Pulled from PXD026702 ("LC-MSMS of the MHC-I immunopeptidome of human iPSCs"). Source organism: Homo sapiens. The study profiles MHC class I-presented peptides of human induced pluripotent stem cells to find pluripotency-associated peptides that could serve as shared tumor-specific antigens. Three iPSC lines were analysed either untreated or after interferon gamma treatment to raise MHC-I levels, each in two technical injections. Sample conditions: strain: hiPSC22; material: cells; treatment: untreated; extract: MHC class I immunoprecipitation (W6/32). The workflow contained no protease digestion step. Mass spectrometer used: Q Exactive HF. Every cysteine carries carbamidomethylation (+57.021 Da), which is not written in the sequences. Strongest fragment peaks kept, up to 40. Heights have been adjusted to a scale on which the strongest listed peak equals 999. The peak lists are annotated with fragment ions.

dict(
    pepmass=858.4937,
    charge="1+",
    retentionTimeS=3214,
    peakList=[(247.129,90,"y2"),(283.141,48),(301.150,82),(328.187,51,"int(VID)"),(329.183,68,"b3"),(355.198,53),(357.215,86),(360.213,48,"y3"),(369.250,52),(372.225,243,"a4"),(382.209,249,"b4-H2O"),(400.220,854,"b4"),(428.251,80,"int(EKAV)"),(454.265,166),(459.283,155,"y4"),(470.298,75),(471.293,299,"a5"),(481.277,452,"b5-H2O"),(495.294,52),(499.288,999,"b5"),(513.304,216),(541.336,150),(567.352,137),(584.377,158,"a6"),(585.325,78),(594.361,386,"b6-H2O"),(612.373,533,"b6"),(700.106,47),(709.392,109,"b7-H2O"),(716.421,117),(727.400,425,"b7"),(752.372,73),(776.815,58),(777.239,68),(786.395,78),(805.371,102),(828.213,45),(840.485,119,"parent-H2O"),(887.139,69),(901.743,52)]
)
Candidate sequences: {"AEKAVIDL": "55%", "AATGVVLDL": "30%"}
Measured neutral mass: 857.486 Da